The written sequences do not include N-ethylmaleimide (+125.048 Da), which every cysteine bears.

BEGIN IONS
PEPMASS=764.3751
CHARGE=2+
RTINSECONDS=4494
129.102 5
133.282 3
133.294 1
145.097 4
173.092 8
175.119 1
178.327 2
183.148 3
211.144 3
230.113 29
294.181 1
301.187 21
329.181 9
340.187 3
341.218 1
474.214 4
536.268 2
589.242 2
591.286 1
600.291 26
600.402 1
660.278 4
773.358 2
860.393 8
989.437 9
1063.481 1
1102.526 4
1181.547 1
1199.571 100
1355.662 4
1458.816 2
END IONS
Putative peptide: TAGVPLESLADACR
Assignment confidence: very high, 99%
Close rivals: none
PTMs: only the fixed ones | Molecular formula: C64H106N18O23S | Monoisotopic mass: 1526.7399 Da | Share of listed intensity explained: 92% | Neutral mass: 1526.736 Da | Order taken from the database: T1-A2, A12-C13
Labelled peaks: a2 (145.097); b2 (173.092); y1 (175.119); internal PL-28 (183.148); internal PL (211.144); b3 (230.113); a4 (301.187); b4 (329.181); internal PLE (340.187); y3 (474.214); y4 (589.242); y10-18(2+) (591.286); y10(2+) (600.291); y5 (660.278); y6 (773.358); y7 (860.393); y8 (989.437); y9 (1102.526); y10 (1199.571); y12 (1355.662)

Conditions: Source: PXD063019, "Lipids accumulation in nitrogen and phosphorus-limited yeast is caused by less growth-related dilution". Organisms in this study: Yarrowia lipolytica and Rhodotorula toruloides. Sample details: strain: IFO0880; material: cells; method: label-free data-dependent acquisition, Orbitrap Fusion Lumos. Protein cleavage by trypsin. Fragmentation: HCD.